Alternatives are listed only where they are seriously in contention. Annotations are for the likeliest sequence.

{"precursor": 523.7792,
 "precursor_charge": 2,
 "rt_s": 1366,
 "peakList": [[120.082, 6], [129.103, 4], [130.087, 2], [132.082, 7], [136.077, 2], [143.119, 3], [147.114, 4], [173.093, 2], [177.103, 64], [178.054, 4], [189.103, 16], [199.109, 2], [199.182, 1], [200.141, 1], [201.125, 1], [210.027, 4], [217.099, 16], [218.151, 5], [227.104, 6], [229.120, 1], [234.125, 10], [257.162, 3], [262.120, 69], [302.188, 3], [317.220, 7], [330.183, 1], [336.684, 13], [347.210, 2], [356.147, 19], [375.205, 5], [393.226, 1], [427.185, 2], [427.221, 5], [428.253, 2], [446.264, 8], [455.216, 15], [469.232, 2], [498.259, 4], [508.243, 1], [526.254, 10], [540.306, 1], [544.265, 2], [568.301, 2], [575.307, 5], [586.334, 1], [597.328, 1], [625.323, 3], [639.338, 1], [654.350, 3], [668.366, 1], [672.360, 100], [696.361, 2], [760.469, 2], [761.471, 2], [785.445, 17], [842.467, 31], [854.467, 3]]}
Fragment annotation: [(147.114, "y1"), (218.151, "y2"), (317.220, "y3"), (446.264, "y4"), (575.307, "y5"), (672.360, "y6"), (336.684, "y6++"), (785.445, "y7"), (393.226, "y7++"), (842.467, "y8"), (262.120, "b2"), (375.205, "b3"), (129.103, "y1-H2O"), (130.087, "y1-NH3"), (200.141, "y2-H2O"), (201.125, "y2-NH3"), (428.253, "y4-H2O"), (654.350, "y6-H2O"), (177.103, "a1"), (234.125, "a2"), (347.210, "a3"), (199.109, "int PE-CO"), (227.104, "int PE"), (229.120, "int EV"), (356.147, "int PEE"), (455.216, "int PEEV"), (469.232, "int LPEE"), (526.254, "int PEEVA"), (120.082, "imm(F)")]
Putative peptide: [Carbamidomethyl]-FGLPEEVAK
P(correct): 0.85
Alternative assignments: another sequence or form, probability 0.15
Error: -0.5 ppm | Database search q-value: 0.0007 | From protein: 3-oxoacyl-[acyl-carrier-protein] reductase (fabG, Q1Q325) | Species: Kuenenia stuttgartiensis | Precursor neutral mass: 1045.544 Da | Order taken from the database: none

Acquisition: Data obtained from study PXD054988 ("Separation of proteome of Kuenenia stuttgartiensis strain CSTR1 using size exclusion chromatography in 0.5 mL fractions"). The sample was prepared from Candidatus Kuenenia stuttgartensis. Sample conditions: run type: fraction series; strain: CSTR1; material: cell extract; extract: size exclusion fraction F3 (0.5 mL); fraction: F3. Cleaved with trypsin. MS2 spectra: HCD, acquired on Orbitrap Fusion.